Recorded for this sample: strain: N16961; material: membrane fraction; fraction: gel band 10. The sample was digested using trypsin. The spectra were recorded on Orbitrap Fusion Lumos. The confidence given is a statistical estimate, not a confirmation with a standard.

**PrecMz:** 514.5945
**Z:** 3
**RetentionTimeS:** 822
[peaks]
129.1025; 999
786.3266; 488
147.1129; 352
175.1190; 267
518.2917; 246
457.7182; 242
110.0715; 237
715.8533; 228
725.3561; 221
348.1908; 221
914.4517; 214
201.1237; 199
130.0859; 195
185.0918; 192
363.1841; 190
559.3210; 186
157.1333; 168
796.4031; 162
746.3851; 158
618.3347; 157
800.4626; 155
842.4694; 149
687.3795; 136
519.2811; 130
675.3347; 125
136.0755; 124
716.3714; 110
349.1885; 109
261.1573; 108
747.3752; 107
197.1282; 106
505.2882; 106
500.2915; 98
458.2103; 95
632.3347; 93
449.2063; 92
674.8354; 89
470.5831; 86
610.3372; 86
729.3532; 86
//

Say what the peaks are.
{"y1+ +K": 147.1129, "y2+ +N": 261.1573, "y3+ +S": 348.1908, "y5+ +GL": 518.2917, "y6+ +N": 632.3347, "y7+ +N": 746.3851, "b6+": 725.3561, "b6++": 363.1841, "b7+ +A": 796.4031, "y1-H2O+": 129.1025, "y1-NH3+": 130.0859, "y5-H2O+": 500.2915, "y7-NH3+": 729.3532, "a2+": 185.0918, "internal PIRNE": 610.3372}

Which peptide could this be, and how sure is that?
DPIRNEANNGLSNK
Estimated probability: 0.99
Also possible: none found

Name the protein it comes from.
Peptidyl-prolyl cis-trans isomerase (VC_1849, Q9KQZ8), residues 66 to 79.

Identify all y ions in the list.
y1, y2, y3, y5, y6 and y7.